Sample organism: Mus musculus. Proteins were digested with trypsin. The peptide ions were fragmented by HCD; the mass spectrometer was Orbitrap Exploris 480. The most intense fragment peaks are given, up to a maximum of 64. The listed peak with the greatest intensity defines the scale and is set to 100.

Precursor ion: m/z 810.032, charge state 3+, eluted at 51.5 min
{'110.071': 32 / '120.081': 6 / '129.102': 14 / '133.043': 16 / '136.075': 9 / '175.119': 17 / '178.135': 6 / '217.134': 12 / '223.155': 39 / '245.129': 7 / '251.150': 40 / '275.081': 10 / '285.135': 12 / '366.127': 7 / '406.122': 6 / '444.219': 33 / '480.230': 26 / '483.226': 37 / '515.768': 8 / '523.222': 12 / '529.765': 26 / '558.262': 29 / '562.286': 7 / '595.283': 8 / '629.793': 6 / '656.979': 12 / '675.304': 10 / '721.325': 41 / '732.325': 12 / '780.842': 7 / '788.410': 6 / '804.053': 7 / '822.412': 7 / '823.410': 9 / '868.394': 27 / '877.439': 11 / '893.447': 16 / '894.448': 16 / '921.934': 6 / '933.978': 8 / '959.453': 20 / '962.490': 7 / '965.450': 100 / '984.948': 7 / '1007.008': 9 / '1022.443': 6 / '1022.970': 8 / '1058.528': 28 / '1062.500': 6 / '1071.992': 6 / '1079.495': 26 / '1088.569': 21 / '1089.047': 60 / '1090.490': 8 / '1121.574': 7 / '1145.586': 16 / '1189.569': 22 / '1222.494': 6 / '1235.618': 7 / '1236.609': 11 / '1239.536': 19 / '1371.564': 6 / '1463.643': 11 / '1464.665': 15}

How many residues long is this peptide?
It has 20 residues.

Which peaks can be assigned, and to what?
175.119,y1 +R
444.219,y4 +PGD
558.262,y5 +N
721.325,y6 +Y
868.394,y7 +F
965.450,y8 +P
483.226,y8²⁺
1079.495,y9 +N
1239.536,y10 +C(+57.02)
959.453,b8
480.230,b8²⁺
1058.528,b9 +V
529.765,b9²⁺
1189.569,b10 +M
595.283,b10²⁺
675.304,b11²⁺ +C(+57.02)
1463.643,b12 +N
732.325,b12²⁺
780.842,b13²⁺ +P
1222.494,y10-NH3
217.134,int PF-CO
223.155,int LH-CO
245.129,int PF
251.150,int LH
275.081,int C(+57.02)N
406.122,int MC(+57.02)N
110.071,imm. H
120.081,imm. F
133.043,imm. C(cam)
136.075,imm. Y

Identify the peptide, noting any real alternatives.
KLHNSYTDVMC(+57.02)NPFYNPGDR, secure